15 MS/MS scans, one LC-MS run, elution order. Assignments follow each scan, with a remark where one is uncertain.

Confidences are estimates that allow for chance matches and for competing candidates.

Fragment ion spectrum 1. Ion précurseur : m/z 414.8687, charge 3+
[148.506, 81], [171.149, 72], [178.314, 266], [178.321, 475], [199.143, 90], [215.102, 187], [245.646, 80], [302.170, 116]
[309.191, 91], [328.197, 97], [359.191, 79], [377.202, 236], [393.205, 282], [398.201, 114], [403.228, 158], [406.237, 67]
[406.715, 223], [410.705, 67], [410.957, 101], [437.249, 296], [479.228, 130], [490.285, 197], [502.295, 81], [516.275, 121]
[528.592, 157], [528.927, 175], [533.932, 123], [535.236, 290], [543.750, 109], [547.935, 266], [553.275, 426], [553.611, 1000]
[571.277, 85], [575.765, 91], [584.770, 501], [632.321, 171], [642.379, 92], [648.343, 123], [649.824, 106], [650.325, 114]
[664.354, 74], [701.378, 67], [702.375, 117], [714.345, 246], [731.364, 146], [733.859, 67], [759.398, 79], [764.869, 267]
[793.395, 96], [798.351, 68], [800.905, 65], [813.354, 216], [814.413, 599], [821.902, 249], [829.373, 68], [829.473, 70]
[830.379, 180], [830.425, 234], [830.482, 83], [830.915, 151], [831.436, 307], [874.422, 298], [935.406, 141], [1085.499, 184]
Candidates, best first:
- YKHFAEYER | 50%
Observed mass: 1241.584 Da
Identified fragments: 309.191 c2, 664.354 c5, 793.395 c6, 798.351 z6, 935.406 z7, 1085.499 c8

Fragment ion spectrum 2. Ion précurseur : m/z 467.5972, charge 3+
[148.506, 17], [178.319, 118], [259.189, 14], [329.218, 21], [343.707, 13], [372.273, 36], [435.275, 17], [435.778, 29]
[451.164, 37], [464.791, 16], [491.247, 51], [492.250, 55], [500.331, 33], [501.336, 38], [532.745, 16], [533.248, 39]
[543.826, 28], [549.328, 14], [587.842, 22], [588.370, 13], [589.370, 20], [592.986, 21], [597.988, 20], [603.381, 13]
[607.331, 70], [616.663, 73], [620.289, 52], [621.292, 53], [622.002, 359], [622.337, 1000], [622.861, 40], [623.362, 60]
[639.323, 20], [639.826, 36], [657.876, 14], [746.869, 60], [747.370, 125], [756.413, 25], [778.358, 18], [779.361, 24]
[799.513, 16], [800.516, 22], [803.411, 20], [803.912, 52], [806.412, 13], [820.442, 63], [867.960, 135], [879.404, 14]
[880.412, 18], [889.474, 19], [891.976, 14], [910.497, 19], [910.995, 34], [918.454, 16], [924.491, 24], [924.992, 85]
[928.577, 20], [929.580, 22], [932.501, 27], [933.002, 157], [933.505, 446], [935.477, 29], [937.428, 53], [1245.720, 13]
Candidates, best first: unassigned
Observed mass: 1399.770 Da

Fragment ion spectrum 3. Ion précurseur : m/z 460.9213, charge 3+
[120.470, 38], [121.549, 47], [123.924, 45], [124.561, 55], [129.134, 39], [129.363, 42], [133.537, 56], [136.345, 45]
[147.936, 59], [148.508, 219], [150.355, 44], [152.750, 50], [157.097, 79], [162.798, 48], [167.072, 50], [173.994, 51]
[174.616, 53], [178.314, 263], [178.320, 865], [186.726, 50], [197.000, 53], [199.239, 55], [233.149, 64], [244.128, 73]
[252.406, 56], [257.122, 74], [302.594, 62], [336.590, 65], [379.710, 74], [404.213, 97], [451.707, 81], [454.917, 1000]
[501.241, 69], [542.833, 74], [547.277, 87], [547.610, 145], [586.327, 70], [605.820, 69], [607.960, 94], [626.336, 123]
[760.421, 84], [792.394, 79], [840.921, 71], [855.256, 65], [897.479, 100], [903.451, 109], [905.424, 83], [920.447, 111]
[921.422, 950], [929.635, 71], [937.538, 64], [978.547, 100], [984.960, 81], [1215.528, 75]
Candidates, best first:
- EGISGVTVHEPKK | 20%
- EGLSGVTVHEPKK | 5%
Observed mass: 1379.742 Da
Identified fragments, assuming the first: 244.128 internal SGV, 404.213 c4, 454.917 p-H2O(3+), 626.336 c12(2+), 760.421 c8, 897.479 c9, 937.538 y8, 978.547 z9

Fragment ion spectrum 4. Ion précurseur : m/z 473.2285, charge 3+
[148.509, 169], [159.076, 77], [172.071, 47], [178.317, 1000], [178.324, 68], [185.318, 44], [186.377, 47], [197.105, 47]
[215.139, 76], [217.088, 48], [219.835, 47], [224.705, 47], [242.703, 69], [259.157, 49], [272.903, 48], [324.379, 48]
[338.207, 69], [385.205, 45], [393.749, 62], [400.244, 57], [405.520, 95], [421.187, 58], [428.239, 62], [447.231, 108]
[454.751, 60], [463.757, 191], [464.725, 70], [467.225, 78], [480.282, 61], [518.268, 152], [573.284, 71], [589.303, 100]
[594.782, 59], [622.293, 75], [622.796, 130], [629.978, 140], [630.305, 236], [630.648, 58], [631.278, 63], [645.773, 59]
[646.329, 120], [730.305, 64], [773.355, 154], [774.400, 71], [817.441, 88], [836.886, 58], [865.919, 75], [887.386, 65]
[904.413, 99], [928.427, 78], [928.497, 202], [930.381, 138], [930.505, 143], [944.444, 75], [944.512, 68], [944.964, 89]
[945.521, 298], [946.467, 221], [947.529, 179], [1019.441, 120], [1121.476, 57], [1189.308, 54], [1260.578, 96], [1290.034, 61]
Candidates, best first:
- ASAYVHEEDAAVR | 65%
Observed mass: 1416.664 Da
Identified fragments: 159.076 b2, 400.244 z4, 467.225 p-H2O(3+), 594.782 y10(2+), 630.305 y11(2+), 646.329 c6, 773.355 z7, 887.386 b8, 904.413 c8, 1019.441 c9, 1260.578 c12

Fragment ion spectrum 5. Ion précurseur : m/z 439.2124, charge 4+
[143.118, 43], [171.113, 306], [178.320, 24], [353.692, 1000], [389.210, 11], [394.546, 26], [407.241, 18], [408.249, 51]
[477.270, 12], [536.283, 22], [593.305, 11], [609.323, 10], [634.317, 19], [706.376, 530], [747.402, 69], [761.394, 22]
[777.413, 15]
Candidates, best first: not identified
Observed mass: 1752.820 Da

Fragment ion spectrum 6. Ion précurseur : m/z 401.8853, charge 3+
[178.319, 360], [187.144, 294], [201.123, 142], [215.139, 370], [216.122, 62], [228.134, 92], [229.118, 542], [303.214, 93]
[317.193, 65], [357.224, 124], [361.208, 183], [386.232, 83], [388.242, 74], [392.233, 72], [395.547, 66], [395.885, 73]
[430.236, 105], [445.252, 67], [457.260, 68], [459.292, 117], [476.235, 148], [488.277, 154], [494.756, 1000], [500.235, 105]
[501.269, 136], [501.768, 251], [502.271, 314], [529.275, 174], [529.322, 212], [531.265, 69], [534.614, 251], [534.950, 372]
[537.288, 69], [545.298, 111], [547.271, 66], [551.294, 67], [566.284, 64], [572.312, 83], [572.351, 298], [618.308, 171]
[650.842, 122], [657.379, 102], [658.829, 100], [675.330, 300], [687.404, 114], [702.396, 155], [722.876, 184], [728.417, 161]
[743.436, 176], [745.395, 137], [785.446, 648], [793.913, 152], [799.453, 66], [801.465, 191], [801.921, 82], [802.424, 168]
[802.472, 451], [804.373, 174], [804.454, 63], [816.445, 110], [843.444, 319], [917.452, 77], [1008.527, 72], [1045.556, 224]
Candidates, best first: unidentified
Observed mass: 1202.634 Da

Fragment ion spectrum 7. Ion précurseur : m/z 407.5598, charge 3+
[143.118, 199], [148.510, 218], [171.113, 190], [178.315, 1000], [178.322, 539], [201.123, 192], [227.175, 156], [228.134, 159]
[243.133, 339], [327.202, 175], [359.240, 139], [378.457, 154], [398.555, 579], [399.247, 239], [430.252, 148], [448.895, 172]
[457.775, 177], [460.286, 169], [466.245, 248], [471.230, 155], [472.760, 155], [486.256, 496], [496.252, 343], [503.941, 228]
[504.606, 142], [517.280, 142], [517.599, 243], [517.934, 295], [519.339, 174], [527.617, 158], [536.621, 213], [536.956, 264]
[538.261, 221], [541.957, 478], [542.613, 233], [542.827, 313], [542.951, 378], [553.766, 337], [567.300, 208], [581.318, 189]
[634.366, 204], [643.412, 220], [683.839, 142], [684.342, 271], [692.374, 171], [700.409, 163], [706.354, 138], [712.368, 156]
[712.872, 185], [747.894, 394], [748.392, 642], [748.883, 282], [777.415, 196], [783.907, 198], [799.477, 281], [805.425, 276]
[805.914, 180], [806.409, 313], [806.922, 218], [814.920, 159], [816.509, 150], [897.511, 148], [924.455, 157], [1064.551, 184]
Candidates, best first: unassigned
Observed mass: 1219.658 Da

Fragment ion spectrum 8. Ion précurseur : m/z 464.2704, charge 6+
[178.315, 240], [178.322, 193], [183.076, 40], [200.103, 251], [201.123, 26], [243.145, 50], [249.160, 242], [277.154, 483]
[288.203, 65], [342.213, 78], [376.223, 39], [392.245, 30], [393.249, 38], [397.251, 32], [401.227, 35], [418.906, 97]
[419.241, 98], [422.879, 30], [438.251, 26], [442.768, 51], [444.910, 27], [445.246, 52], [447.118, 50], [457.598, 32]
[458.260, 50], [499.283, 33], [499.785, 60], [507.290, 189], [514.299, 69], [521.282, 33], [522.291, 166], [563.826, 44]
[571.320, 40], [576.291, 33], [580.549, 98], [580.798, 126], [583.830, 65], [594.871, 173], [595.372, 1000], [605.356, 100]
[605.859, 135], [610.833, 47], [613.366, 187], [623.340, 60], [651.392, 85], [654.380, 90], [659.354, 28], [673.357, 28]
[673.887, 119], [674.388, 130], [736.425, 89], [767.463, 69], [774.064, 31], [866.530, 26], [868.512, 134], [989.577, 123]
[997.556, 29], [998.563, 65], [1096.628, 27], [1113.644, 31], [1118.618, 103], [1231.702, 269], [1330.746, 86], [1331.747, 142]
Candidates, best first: not identified
Observed mass: 2779.579 Da

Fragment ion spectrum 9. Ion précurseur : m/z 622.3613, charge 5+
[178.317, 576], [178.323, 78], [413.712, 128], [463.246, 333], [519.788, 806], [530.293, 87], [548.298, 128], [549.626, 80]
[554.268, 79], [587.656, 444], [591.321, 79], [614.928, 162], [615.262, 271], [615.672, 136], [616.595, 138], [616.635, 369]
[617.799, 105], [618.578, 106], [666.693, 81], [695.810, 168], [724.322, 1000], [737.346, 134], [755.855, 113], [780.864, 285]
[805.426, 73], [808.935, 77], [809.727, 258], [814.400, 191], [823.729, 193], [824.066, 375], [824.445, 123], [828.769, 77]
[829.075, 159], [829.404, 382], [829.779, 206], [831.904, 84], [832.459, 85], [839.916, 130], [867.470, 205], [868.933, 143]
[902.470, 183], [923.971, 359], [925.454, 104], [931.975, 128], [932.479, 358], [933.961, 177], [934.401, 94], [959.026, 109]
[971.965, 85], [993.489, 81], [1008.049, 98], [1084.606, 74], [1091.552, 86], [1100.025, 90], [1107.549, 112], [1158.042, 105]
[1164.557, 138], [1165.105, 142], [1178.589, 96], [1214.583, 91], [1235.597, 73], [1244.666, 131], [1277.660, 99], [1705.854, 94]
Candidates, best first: unassigned
Observed mass: 3106.770 Da

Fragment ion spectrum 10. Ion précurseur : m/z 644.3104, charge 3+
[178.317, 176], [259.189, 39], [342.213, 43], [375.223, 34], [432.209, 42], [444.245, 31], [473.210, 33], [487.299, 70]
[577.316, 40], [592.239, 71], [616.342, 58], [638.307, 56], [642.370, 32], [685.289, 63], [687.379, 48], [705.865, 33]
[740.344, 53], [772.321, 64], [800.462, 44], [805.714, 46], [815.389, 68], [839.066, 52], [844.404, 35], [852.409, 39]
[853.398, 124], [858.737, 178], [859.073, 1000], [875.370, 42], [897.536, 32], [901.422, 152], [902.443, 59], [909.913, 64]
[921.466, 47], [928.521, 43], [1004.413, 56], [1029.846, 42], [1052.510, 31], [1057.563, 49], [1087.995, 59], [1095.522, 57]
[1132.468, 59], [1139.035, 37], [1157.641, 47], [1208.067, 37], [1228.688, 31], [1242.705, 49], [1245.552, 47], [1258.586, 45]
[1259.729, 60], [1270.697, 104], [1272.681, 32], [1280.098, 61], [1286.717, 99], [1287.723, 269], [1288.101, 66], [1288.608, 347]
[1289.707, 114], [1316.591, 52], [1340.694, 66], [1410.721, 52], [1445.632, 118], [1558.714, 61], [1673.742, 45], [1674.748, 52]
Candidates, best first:
- LDGEC[+57.0215]WPEQLAELDKK | 99%
Modified residues: carbamidomethylation on C5
Explained intensity: 26%
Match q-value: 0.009
Observed mass: 1929.909 Da
Identified fragments: 259.189 z2, 375.223 z3+H, 432.209 c4, 487.299 z4, 592.239 c5, 616.342 z5, 638.307 p-H2O(3+), 687.379 z6, 800.462 z7, 815.389 z13(2+), 875.370 c7, 901.422 c15(2+), 928.521 z8, 1004.413 c8, 1057.563 z9, 1132.468 c9, 1245.552 c10, 1316.591 c11, 1340.694 z11, 1445.632 c12, 1558.714 c13, 1673.742 c14, 1674.748 c14 13C

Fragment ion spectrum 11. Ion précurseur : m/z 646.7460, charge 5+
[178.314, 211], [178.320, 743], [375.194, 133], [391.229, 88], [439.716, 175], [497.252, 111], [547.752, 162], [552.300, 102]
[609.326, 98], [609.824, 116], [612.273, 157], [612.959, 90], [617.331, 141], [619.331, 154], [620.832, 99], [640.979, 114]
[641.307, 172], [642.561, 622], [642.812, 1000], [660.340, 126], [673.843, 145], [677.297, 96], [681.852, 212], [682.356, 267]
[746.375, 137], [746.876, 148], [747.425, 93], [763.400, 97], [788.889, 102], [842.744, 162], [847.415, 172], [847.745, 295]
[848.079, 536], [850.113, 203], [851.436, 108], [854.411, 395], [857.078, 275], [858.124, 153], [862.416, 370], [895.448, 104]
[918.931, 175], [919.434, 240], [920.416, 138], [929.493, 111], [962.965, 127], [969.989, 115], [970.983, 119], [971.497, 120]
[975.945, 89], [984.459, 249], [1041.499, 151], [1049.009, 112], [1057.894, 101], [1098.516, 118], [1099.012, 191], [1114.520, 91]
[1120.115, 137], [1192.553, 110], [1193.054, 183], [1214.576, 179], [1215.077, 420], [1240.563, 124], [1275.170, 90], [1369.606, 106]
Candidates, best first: unidentified
Observed mass: 3228.694 Da

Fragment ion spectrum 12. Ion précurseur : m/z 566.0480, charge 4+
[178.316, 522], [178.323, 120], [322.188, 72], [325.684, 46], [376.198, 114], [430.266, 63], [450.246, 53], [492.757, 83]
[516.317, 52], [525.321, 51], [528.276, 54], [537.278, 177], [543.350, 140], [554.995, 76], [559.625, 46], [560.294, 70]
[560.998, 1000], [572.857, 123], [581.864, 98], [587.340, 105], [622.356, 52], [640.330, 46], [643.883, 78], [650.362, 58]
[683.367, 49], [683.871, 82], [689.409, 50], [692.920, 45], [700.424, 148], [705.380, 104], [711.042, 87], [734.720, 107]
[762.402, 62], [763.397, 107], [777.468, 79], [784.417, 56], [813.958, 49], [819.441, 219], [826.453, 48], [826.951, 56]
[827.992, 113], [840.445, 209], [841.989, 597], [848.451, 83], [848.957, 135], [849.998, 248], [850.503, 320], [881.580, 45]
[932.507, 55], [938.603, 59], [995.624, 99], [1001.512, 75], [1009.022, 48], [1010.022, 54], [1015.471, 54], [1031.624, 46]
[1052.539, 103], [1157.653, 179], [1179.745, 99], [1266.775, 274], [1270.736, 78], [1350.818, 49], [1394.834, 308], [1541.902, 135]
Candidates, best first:
- DKFTLDDYLSLTHIHISSR | 45%
Observed mass: 2260.163 Da
Identified fragments: 622.356 c5, 705.380 y12-NH3(2+), 762.402 y13-H2O(2+), 763.397 z13(2+), 932.507 y8-H2O, 1001.512 z17(2+), 1009.022 c17(2+), 1015.471 c8, 1052.539 c18(2+)

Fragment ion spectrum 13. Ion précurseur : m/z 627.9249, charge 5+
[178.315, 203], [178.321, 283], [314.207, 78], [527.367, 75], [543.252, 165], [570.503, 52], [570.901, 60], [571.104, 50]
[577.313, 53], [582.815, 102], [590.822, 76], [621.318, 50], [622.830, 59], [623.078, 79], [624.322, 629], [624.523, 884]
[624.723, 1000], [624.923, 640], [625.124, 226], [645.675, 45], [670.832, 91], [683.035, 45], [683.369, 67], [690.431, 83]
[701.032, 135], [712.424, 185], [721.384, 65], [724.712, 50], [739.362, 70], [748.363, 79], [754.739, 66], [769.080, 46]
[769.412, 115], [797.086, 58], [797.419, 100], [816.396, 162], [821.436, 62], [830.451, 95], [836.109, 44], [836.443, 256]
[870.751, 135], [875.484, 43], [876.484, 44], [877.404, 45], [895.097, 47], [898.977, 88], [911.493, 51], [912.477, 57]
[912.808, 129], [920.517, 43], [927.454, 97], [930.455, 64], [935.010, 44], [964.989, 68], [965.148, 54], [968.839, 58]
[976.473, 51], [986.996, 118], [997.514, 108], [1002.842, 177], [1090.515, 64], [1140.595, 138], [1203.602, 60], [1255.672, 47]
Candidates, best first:
- ESAPAQFEVNLHHVADPIKAC[+57.0215]DYAVLLK | 85%
Modified residues: carbamidomethylation on C21
Explained intensity: 68%
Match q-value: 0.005
Observed mass: 3134.588 Da
Identified fragments: 527.367 z5, 570.503 y25(5+), 582.815 z10(2+), 590.822 y10(2+), 624.322 p-H2O(5+), 624.523 p-NH3(5+), 624.723 p-NH3(5+) 13C, 624.923 p-NH3(5+) 13C2, 625.124 p-NH3(5+) 13C3, 670.832 c12(2+), 683.035 z18(3+), 683.369 z18(3+) 13C, 690.431 z6, 701.032 c19(3+), 724.712 c20(3+), 739.362 c13(2+), 748.363 c7, 797.086 z21(3+), 797.419 z21(3+) 13C, 816.396 c22(3+), 830.451 z15(2+), 870.751 c23(3+), 877.404 c8, 898.977 z16(2+), 912.477 z24(3+), 912.808 z24(3+) 13C, 927.454 c25(3+), 930.455 c17(2+), 965.148 c26(3+), 976.473 c9, 986.996 c18(2+), 997.514 z27(3+), 1090.515 c10, 1203.602 c11

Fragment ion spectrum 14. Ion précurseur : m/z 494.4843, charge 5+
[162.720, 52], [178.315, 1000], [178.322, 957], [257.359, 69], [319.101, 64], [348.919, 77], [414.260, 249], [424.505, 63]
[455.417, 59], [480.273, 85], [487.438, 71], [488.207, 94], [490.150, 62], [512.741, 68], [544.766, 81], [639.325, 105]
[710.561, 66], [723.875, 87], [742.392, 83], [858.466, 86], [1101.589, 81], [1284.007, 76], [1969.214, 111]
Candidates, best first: not identified
Observed mass: 2467.385 Da

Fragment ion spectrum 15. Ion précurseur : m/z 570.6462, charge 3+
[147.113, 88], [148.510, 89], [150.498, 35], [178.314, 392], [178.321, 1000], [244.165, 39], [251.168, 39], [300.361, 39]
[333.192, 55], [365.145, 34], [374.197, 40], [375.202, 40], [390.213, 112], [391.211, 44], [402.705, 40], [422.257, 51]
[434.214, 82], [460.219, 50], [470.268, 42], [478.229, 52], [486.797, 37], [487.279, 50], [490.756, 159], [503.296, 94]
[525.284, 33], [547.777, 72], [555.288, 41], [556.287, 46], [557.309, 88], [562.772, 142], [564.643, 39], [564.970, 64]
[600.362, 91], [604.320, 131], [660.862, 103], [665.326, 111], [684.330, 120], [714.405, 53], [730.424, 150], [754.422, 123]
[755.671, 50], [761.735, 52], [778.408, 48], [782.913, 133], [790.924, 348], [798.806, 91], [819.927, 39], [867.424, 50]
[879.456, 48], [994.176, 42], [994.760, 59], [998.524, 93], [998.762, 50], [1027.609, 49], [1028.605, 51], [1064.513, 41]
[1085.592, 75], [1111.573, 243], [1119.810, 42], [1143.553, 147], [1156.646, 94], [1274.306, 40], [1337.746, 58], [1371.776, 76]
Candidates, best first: unidentified
Observed mass: 1708.917 Da

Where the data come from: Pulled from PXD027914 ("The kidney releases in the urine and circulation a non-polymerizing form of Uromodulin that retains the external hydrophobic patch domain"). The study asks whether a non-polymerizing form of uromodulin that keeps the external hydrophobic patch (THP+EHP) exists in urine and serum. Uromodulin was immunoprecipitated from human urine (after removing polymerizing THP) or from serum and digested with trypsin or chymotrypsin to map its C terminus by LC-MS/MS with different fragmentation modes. Recorded for this sample: organism: Homo sapiens; method: Orbitrap Fusion Lumos, trypsin digest, EThcD. The sample was digested using trypsin. Fragmentation was done with EThcD.